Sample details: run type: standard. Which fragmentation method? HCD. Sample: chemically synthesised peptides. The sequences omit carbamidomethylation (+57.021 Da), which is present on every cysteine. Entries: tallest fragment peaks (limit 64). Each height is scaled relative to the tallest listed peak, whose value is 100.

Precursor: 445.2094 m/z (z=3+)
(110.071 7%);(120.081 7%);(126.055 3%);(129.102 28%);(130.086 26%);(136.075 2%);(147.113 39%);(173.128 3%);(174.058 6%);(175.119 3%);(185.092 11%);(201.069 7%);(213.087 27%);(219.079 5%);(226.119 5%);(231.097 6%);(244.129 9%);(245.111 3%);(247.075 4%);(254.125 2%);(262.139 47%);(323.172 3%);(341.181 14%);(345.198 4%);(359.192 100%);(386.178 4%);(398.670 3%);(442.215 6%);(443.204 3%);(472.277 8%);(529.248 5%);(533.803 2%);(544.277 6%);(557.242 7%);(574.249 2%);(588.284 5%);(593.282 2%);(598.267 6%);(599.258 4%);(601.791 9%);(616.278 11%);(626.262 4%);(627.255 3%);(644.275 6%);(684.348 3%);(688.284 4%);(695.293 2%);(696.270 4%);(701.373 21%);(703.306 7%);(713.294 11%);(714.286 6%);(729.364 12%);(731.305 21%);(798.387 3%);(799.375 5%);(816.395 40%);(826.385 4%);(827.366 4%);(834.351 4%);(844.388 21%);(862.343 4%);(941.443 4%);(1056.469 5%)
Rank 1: MDNRGNSSLPDK (99%)
Mods: none
Error: -2.1 ppm
Bond coverage: 7 of 11
Measured neutral mass: 1332.606 Da
Stretches of unproven order: N3-N6
Peak annotations: {"y3": 359.192, "y2": 262.139, "y1": 147.113, "y1-H2O": 129.102, "internal PD": 213.087, "y1-NH3": 130.086, "y3-H2O": 341.181, "internal PD-CO": 185.092, "y2-H2O": 244.129, "y11++": 601.791, "y4": 472.277, "y10++": 544.277, "internal NRGN": 442.215, "a2": 219.079, "b6": 688.284, "b2": 247.075, "a8": 834.351, "internal DNR": 386.178, "b8": 862.343, "y2-NH3": 245.111, "y11-NH3++": 593.282}